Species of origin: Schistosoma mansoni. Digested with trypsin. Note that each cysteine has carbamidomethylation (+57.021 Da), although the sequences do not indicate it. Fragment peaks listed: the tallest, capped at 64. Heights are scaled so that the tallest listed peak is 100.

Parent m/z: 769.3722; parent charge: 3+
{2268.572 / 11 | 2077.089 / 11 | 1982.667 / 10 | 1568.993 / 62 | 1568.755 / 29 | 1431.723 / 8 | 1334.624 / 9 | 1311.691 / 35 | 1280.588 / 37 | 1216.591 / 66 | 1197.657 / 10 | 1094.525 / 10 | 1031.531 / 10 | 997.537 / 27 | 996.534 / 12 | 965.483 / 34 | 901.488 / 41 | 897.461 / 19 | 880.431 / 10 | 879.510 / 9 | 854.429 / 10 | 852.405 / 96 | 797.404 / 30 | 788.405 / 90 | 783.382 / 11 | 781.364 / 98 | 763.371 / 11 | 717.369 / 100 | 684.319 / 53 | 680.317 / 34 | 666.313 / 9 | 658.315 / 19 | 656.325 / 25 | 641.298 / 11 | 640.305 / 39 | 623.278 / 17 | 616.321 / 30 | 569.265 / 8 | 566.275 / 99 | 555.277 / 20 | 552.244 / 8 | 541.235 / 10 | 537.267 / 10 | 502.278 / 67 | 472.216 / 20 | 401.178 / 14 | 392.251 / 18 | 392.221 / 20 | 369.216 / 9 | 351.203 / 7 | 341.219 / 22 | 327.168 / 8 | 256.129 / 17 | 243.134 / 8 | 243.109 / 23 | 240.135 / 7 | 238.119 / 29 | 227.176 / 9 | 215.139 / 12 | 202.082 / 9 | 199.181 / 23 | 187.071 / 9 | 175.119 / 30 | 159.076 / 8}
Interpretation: ASNQASVPGTIGEELATNPFM(ox)R
Estimated probability: 99%
Alternative assignments: none found
Formula: C97H156N28O35S
Monoisotopic mass: 2305.1009 Da
Precursor error: -2.6 ppm
Bond coverage: 12 of 21
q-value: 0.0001
Order taken from the database: A1-S2, N3-Q4, S6-V7, P8-I11, G12-E13, P19-M21
Matched peaks: y1 at 175.119; y4 at 566.275; y5 at 680.317; y6 at 781.364; y7 at 852.405; y8 at 965.483; y9 at 1094.525; y11 at 1280.588; b2 at 159.076; b4 at 401.178; b5 at 472.216; b7 at 658.315; y4-CH4SO at 502.278; y5-CH4SO at 616.321; y6-CH4SO at 717.369; y7-CH4SO at 788.405; y8-CH4SO at 901.488; y11-CH4SO at 1216.591; b6-H2O at 541.235; b7-H2O at 640.305; b7-NH3 at 641.298; p-H2O³⁺ at 763.371; internal PGT-H2O at 238.119; internal PGT at 256.129; internal PGTI at 369.216; internal PGTIGE at 555.277